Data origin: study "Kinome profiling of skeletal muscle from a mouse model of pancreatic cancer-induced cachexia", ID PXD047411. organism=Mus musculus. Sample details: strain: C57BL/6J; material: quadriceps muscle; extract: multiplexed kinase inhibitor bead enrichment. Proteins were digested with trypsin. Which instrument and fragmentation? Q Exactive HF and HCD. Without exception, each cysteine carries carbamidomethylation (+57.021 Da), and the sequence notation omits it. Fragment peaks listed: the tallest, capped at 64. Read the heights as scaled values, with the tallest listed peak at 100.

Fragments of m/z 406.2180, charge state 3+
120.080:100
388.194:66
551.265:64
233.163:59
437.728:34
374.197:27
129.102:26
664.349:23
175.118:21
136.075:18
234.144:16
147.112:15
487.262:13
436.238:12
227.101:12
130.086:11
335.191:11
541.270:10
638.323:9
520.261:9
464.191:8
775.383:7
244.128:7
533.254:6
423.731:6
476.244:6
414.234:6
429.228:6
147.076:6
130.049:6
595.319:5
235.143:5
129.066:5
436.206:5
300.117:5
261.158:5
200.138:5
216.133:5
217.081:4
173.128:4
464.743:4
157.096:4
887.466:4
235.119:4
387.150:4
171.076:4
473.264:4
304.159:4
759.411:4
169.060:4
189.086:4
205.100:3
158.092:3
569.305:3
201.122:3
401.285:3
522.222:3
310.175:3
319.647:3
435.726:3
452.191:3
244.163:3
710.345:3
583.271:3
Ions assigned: [(147.076, "y1 +Q"), (244.128, "y2 +P"), (541.270, "b5"), (638.323, "b6 +P"), (775.383, "b7 +H"), (388.194, "b7 2+"), (437.728, "b8 2+ +V"), (487.262, "b9 2+ +V"), (129.066, "y1-H2O"), (130.049, "y1-NH3"), (227.101, "y2-NH3")]
Likeliest peptide: RPASEPHVVPQ (99%)
Mods: none
Molecular formula: C53H85N17O16
Calculated mass: 1215.6360 Da
Mass error: -3.2 ppm
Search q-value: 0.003
Protein match: Titin (Ttn, A2ASS6)
Position in protein: 753-763
Peptide ends: one end was not made by the enzyme
Residues whose order the peaks leave open: R1-E5